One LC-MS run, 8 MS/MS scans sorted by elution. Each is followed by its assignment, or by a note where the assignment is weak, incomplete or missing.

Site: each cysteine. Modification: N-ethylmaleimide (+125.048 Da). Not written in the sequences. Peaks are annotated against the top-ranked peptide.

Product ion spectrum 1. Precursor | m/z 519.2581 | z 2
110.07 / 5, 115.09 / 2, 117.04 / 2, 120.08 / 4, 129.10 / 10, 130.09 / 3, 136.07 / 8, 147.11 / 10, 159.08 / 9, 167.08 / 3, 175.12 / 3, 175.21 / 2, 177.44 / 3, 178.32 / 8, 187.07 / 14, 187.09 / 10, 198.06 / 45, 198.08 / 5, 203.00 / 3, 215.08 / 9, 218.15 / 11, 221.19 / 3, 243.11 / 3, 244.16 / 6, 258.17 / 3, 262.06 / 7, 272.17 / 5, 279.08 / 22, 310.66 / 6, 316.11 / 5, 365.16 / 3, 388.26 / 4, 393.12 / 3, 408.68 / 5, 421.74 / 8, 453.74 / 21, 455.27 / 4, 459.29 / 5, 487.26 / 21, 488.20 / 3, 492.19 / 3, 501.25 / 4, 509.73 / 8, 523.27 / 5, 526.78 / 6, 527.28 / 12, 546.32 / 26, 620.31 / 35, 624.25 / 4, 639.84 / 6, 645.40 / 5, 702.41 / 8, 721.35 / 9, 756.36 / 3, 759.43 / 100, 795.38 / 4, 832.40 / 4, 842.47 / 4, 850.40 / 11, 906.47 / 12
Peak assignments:
mz,ion
147.11,y1+ +K
218.15,y2+ +A
388.26,y4+ +AV
459.29,y5+ +A
546.32,y6+ +S
645.40,y7+ +V
702.41,y8+ +G
759.43,y9+ +G
906.47,y10+ +M[+15.9949]
453.74,y10++
279.08,b2+ +MM[+15.9949]
393.12,b4+ +GG
492.19,b5+ +V
129.10,y1-H2O+
130.09,y1-NH3+
842.47,y10-CH4SO+
421.74,y10-CH4SO++
215.08,b2-CH4SO+
756.36,b9-CH4SO+
487.26,precursor-CH4SO++
159.08,int SA
Candidates, best first: {"MM[+15.9949]GGVSAAVAK": "99%"}

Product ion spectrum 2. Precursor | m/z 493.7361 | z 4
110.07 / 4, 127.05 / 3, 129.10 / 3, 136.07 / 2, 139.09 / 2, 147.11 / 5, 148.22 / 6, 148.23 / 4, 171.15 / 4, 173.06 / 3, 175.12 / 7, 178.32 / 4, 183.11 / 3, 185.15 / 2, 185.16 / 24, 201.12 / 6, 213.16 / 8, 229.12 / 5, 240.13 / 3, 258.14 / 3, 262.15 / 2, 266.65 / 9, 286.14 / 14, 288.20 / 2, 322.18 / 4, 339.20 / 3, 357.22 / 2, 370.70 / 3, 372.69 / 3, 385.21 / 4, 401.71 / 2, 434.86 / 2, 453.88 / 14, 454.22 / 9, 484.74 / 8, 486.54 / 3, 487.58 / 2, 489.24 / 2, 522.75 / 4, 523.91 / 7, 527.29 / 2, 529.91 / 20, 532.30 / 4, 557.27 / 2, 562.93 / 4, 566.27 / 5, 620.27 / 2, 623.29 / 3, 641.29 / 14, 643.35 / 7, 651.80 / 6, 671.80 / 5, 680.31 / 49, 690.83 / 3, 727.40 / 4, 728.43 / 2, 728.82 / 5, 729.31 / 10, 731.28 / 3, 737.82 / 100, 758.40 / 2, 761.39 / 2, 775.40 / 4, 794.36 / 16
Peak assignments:
mz,ion
175.12,y1+ +R
532.30,y4+ +SNR
266.65,y4++
372.69,y6++ +PD
522.75,y8++ +H[+15.9949]F
566.27,y9++ +S
623.29,y10++ +N
651.80,y11++ +G
434.86,y11+++
680.31,y12++ +G
453.88,y12+++
737.82,y13++ +D
794.36,y14++ +I
529.91,y14+++
562.93,y15+++ +V
173.06,b2+ +GD
286.14,b3+ +I
385.21,b4+ +V
671.80,y12-NH3++
728.82,y13-H2O++
729.31,y13-NH3++
258.14,a3+
489.24,precursor-H2O++++
185.16,int IV-CO
201.12,int DI-CO
213.16,int IV
229.12,int DI
110.07,imm(H)
Candidates, best first: {"GDIVIDGGNSH[+15.9949]FPDSNRR": "65%", "GDIVIDGGNSHFP[+15.9949]DSNRR": "5%", "none of these": "30%"}

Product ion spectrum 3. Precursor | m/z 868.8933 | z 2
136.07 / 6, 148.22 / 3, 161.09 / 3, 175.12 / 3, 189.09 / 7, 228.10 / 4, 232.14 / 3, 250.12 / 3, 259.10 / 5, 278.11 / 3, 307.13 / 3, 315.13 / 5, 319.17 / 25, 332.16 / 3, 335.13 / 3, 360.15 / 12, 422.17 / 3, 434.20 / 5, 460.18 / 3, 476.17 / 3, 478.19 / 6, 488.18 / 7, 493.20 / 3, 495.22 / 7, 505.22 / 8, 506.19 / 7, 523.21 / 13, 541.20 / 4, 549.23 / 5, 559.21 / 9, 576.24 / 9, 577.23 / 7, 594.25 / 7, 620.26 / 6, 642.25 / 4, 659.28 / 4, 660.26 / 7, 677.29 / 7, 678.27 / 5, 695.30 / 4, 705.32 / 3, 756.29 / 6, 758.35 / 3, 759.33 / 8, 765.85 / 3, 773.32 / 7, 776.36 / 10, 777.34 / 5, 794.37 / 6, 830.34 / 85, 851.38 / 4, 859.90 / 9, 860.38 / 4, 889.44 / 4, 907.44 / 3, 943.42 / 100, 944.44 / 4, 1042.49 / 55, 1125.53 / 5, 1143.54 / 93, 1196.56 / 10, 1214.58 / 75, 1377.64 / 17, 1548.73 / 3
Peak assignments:
mz,ion
175.12,y1+ +R
232.14,y2+ +G
319.17,y3+ +S
434.20,y4+ +D
620.26,y6+ +DA
773.32,y7+ +H[+15.9949]
830.34,y8+ +G
943.42,y9+ +I
1042.49,y10+ +V
1143.54,y11+ +T
1214.58,y12+ +A
1377.64,y13+ +Y
189.09,b2+ +TS
360.15,b4+ +GN
523.21,b5+ +Y
594.25,b6+ +A
695.30,b7+ +T
794.37,b8+ +V
756.29,y7-NH3+
1125.53,y11-H2O+
1196.56,y12-H2O+
765.85,y15-H2O++
228.10,b3-H2O+
506.19,b5-NH3+
576.24,b6-H2O+
577.23,b6-NH3+
677.29,b7-H2O+
678.27,b7-NH3+
776.36,b8-H2O+
777.34,b8-NH3+
889.44,b9-H2O+
161.09,a2+
332.16,a4+
495.22,a5+
859.90,precursor-H2O++
860.38,precursor-NH3++
250.12,int NY-CO
259.10,int SGN
278.11,int NY
335.13,int GNY
422.17,int SGNY
136.07,imm(Y)
Candidates, best first: {"TSGNYATVIGH[+15.9949]DADSGR": "75%", "none of these": "25%"}

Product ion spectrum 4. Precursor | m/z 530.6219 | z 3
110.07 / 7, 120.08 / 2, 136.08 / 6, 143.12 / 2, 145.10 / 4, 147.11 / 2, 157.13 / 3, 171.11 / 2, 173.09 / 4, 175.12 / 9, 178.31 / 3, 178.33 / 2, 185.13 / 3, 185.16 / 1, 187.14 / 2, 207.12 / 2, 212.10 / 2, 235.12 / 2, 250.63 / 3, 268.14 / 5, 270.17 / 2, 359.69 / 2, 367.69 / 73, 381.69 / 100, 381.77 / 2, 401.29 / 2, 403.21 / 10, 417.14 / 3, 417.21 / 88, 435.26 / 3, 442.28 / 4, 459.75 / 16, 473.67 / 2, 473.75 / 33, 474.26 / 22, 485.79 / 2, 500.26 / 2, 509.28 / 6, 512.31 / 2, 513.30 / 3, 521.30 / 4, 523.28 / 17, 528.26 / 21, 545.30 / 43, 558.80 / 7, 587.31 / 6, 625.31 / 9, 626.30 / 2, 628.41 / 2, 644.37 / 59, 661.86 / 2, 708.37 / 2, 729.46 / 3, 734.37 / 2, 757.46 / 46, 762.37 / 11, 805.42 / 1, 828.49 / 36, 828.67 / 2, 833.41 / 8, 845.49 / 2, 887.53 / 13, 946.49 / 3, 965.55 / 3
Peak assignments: none
Candidates, best first: none found

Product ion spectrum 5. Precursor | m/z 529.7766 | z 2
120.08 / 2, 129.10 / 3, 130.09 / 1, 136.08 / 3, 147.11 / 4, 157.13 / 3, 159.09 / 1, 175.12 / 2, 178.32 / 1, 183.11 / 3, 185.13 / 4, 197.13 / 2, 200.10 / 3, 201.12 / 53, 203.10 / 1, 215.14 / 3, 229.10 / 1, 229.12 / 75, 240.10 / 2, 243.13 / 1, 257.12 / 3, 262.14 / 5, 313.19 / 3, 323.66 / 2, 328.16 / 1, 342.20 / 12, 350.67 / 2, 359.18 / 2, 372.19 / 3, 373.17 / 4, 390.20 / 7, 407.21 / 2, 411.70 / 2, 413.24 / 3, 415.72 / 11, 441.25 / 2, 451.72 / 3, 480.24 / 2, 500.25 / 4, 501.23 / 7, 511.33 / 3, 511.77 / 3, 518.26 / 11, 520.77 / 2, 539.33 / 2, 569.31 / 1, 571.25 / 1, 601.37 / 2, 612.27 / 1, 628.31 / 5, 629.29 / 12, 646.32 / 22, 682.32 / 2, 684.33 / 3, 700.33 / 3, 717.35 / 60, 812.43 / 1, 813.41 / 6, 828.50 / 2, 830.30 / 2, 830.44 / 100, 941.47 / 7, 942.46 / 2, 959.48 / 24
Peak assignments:
mz,ion
147.11,y1+ +K
262.14,y2+ +D
390.20,y3+ +Q
518.26,y4+ +Q
646.32,y5+ +Q
323.66,y5++
717.35,y6+ +A
359.18,y6++
830.44,y7+ +L
415.72,y7++
959.48,y8+ +E
480.24,y8++
229.12,b2+ +VE
342.20,b3+ +L
413.24,b4+ +A
129.10,y1-H2O+
130.09,y1-NH3+
372.19,y3-H2O+
373.17,y3-NH3+
500.25,y4-H2O+
501.23,y4-NH3+
628.31,y5-H2O+
629.29,y5-NH3+
700.33,y6-NH3+
350.67,y6-NH3++
812.43,y7-H2O+
813.41,y7-NH3+
407.21,y7-NH3++
941.47,y8-H2O+
942.46,y8-NH3+
201.12,a2+
520.77,precursor-H2O++
157.13,int LA-CO
185.13,int LA
200.10,int AQ
215.14,int EL-CO
243.13,int EL
257.12,int QQ
313.19,int LAQ
328.16,int AQQ
441.25,int LAQQ
Candidates, best first: {"VELAQQQDK": "99%"}

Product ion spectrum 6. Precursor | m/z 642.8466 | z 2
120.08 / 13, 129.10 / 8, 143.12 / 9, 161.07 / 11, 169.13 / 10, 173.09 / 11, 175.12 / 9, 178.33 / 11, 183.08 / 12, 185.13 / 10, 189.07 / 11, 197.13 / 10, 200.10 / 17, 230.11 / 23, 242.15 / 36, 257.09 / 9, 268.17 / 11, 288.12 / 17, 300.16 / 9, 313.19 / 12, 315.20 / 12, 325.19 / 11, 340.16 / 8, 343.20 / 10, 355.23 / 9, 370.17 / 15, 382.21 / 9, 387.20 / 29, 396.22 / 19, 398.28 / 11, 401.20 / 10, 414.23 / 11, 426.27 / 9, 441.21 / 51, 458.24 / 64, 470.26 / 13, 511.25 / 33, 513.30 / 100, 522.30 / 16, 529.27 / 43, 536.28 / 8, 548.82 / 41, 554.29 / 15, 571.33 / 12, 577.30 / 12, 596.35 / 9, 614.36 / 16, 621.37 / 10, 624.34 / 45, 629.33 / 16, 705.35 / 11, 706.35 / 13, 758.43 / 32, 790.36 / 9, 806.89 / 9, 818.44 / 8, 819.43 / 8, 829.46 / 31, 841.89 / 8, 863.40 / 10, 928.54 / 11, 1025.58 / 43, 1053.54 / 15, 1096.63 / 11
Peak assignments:
mz,ion
175.12,y1+ +R
522.30,y4+ +LFS
621.37,y5+ +V
758.43,y6+ +H
829.46,y7+ +A
928.54,y8+ +V
1025.58,y9+ +P
513.30,y9++
1096.63,y10+ +A
548.82,y10++
189.07,b2+ +GM
161.07,a2+
268.17,int APV
120.08,imm(F)
Candidates, best first: {"GMAPVAHVLFSR": "99%"}

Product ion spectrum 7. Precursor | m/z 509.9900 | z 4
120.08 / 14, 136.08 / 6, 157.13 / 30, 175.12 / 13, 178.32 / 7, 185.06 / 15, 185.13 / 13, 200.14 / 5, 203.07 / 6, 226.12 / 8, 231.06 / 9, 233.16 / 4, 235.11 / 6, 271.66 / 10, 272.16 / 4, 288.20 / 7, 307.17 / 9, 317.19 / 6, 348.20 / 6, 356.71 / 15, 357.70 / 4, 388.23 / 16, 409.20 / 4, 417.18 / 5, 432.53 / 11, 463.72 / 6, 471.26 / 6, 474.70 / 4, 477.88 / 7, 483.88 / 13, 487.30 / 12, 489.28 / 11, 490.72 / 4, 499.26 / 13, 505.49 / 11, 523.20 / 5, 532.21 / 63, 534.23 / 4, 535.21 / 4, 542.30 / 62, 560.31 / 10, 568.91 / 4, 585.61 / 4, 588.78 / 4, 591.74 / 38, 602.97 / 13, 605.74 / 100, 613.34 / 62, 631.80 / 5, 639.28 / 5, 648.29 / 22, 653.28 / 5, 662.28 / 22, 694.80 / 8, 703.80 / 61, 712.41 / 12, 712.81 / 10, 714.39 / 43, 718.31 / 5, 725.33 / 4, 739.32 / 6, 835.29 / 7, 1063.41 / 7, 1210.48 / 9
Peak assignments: none
Candidates, best first: unknown

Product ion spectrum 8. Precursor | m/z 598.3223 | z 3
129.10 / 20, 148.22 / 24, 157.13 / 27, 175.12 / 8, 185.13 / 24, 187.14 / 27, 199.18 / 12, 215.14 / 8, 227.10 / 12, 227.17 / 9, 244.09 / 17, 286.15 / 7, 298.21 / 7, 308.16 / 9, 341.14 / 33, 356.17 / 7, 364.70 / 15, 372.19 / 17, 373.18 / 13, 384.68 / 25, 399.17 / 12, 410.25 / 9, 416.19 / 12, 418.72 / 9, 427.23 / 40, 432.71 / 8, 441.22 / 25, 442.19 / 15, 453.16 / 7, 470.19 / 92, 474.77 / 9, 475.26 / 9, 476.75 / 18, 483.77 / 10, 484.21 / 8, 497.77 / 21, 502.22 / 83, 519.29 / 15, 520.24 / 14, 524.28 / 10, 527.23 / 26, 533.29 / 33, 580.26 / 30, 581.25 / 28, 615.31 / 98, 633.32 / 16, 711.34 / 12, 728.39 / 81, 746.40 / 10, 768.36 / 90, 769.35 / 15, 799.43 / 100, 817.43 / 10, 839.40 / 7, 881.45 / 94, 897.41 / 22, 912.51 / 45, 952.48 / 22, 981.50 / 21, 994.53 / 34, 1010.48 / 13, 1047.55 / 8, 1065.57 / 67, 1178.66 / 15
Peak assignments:
mz,ion
175.12,y1+ +R
286.15,y2+ +E[-18.0106]
373.18,y3+ +S
502.22,y4+ +E
615.31,y5+ +L
308.16,y5++
728.39,y6+ +L
364.70,y6++
799.43,y7+ +A
912.51,y8+ +L
410.25,b4+
768.36,b7+ +END
384.68,b7++
881.45,b8+ +I
441.22,b8++
994.53,b9+ +L
497.77,b9++
1065.57,b10+ +A
533.29,b10++
1178.66,b11+ +L
484.21,y4-H2O+
432.71,b8-NH3++
1047.55,b10-H2O+
524.28,b10-H2O++
157.13,int LA-CO
185.13,int LA
199.18,int IL-CO
227.17,int IL
244.09,int EN
298.21,int ILA
711.34,int PVREND
Candidates, best first: {"GPVRENDILALLESE[-18.0106]R": "65%", "GPVRENDILALLES[-18.0106]ER": "25%"}

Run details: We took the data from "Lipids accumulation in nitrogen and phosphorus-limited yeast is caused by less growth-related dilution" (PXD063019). Organisms in this study: Yarrowia lipolytica and Rhodotorula toruloides. Sample conditions: strain: IFO0880; material: cells; method: label-free data-dependent acquisition, Orbitrap Fusion Lumos. Digestion enzyme: trypsin. The experiment used HCD for fragmentation.